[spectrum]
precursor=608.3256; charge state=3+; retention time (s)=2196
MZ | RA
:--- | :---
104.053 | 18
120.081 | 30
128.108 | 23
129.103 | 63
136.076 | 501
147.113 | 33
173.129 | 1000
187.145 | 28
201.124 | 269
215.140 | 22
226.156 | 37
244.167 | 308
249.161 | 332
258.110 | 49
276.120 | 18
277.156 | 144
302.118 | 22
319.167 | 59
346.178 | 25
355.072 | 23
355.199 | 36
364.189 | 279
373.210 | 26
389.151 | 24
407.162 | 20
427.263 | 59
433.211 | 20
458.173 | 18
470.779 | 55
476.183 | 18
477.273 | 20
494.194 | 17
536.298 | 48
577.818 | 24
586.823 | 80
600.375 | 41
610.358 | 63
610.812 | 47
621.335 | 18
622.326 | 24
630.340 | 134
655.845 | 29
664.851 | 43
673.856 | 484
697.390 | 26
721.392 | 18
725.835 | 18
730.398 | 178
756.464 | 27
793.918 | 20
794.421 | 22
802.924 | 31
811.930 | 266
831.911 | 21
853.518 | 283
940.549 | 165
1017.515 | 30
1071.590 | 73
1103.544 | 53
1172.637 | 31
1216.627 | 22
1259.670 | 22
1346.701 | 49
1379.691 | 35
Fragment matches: 173.129 is a2 | 136.076 is imm. Y | 673.856 is y13^2 | 249.161 is int IY-CO | 244.167 is y2 | 853.518 is y8 | 364.189 is b3 | 201.124 is b2 | 811.930 is y15^2 | 730.398 is y14^2 | 940.549 is y9 | 277.156 is int IY | 630.340 is y12^2 | 586.823 is y11^2 | 1071.590 is y10 | 129.103 is y1-H2O | 610.358 is int PGVKVE | 427.263 is y8^2 | 470.779 is y9^2 | 258.110 is int SST-H2O | 1346.701 is y13 | 536.298 is y10^2 | 664.851 is y13-H2O^2 | 600.375 is y5 | 226.156 is y2-H2O | 355.199 is y3-H2O | 147.113 is y1 | 1172.637 is y11 | 802.924 is y15-H2O^2 | 756.464 is y7 | 373.210 is y3 | 346.178 is b3-H2O | 577.818 is y11-H2O^2 | 1259.670 is y12 | 477.273 is b4 | 407.162 is int SSTM | 276.120 is int SST | 621.335 is y12-H2O^2 | 721.392 is y14-H2O^2 | 104.053 is imm. M
Putative peptide: SIYLSSTMSPGVKVEPK
Match probability: 99%
Runners-up: n/a
Formula: C81H135N19O26S; Theoretical neutral mass: 1821.9546 Da; Neutral mass: 1821.955 Da; Order not fixed by the main ion series: S1-I2, G11-V12, K13-V14

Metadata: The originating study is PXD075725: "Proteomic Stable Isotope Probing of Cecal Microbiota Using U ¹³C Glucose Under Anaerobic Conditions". Recorded for this sample: organism: mouse cecal microbiota; treatment: 100% U-13C glucose labelling; medium: deoxygenated M9 medium with 0.3 g/L sodium thioglycolate; setting: anaerobic incubation. The proteins underwent trypsin digestion. The fragmentation method was HCD, and the measurements were made on Orbitrap Fusion Lumos.